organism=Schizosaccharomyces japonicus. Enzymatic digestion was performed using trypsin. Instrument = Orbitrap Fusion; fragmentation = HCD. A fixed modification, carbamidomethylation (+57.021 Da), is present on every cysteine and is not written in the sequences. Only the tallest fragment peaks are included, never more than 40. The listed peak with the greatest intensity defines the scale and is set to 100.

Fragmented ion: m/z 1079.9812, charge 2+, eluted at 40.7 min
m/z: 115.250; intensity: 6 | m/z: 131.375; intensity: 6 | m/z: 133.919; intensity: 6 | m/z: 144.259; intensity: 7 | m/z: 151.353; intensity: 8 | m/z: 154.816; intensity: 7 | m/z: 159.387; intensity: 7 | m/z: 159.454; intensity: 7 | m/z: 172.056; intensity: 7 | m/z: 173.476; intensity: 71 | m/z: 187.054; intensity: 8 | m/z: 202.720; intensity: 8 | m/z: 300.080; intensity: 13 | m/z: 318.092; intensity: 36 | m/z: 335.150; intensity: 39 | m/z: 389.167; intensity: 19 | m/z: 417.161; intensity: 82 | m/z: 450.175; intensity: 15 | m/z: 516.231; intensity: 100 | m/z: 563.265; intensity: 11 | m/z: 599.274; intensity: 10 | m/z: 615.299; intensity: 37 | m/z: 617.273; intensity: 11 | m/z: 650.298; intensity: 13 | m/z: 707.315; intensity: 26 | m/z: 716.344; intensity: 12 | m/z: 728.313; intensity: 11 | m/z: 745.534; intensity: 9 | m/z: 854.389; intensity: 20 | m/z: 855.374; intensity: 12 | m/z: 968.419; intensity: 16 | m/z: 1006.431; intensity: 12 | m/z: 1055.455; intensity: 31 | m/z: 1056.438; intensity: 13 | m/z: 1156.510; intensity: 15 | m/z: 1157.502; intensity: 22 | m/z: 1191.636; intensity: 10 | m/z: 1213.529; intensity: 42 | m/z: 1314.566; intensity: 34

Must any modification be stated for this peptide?
Nope.

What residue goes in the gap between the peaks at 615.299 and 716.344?
With a residue mass of 101.048, threonine (T) matches the gap of 101.045.

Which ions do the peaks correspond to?
335.150 -> y2; 450.175 -> y3; 563.265 -> y4; 650.298 -> y5; 707.315 -> y6; 854.389 -> y7; 968.419 -> y8; 1055.455 -> y9; 1156.510 -> y10; 1213.529 -> y11; 1314.566 -> y12; 318.092 -> b3; 417.161 -> b4; 516.231 -> b5; 615.299 -> b6; 716.344 -> b7; 300.080 -> b3-H2O; 389.167 -> a4

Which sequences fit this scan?
DSDVVVTETGTSNFGSLDCR
Assignment confidence: almost certain

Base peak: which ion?
You are looking at b5 at m/z 516.231, which corresponds to the first 5 residues (DSDVV), charge 1+.

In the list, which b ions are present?
b3, b4, b5, b6 and b7.

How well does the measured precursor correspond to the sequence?
Error in ppm: -0.3 (calculated m/z 1079.9815).